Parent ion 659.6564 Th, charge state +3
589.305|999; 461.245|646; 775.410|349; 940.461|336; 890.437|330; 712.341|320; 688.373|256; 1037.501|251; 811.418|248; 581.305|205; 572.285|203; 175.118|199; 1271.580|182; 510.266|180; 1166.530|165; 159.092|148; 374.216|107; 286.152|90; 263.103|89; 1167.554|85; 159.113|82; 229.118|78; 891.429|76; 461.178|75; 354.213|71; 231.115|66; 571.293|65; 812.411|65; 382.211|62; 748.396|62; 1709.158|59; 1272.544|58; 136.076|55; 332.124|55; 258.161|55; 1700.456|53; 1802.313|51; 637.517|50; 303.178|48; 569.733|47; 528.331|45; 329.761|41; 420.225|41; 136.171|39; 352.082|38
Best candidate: KN(-nh3)GVQAMVEFDSVQSAQR
Assignment confidence: tentative
Could also be: KNGVQ(-nh3)AMVEFDSVQSAQR (speculative)
These differ only in where the modification sits.
Measured neutral mass: 1975.947 Da
Fragment matches (first sequence):
y(1) 175.12
int VE 229.12
int MV 231.12
int FD 263.10
y(2)-17 286.15
y(2) 303.18
a(4) 354.21
y(3) 374.22
b(4) 382.21
y(4) 461.25
b(5) 510.27
y(5)-18 571.29
y(5)-17 572.29
b(6) 581.31
y(5) 589.31
y(6) 688.37
b(7) 712.34
y(7) 775.41
b(8) 811.42
y(8) 890.44
b(9) 940.46
y(9) 1037.50
y(10) 1166.53
b(12)-18 1271.58
b(12)-17 1272.54

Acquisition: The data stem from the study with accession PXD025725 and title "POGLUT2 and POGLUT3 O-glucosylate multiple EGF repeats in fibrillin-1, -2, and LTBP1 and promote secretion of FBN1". The sample was sourced from Homo sapiens. Sample conditions: strain: HEK293T; material: recombinant protein purified from conditioned medium; genotype: wild type; protein: FBN2 N-terminal fragment. Enzymatic digestion was performed using trypsin. Mass spectrometer: Q Exactive. Fragmentation method: HCD.